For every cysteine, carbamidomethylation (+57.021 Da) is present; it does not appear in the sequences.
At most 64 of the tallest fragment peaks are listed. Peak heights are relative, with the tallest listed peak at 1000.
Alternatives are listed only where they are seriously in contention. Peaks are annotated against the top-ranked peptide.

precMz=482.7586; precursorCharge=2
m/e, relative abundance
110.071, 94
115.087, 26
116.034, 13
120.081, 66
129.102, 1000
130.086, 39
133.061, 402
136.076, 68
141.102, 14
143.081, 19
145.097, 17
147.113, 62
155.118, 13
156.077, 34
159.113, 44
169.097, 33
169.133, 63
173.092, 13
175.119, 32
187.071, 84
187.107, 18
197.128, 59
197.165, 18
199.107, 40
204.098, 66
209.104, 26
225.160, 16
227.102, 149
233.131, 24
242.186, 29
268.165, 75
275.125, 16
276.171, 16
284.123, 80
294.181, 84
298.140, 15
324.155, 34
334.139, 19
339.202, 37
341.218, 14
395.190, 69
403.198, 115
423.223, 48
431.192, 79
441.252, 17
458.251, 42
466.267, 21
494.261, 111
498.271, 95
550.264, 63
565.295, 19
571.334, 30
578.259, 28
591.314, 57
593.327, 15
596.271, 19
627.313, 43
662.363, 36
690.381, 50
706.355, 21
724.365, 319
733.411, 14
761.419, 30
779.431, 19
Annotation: 133.061 y1 +N, 204.098 y2 +A, 197.128 b2 +VP, 268.165 b3 +A, 494.261 b5 +PE, 591.314 b6 +P, 690.381 b7 +V, 761.419 b8 +A, 116.034 y1-NH3, 187.071 y2-NH3, 169.133 a2, 466.267 a5, 298.140 internal-APE, 324.155 internal-PEP, 339.202 internal-PVAA, 395.190 internal-PAPE, 423.223 internal-PEPV, 565.295 internal-PEPVAA
Candidate: VPAPEPVAAN (almost certain)
Modified residues: none; Molecular formula: C43H69N11O14; Mass error: +0.1 ppm; Matched intensity: 29%; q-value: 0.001; Neutral mass: 963.503 Da

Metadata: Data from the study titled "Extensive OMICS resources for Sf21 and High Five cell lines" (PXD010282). Organisms in this study: Spodoptera frugiperda and Trichoplusia ni. Conditions of this sample: strain: Sf21; material: cells; extract: tryptic peptides, high pH reversed-phase prefractionated; method: MaxQuant Andromeda peak list, HCD FTMS. The proteins underwent trypsin digestion. Processing: isotope clusters collapsed and converted to charge 1; other peaks left as measured.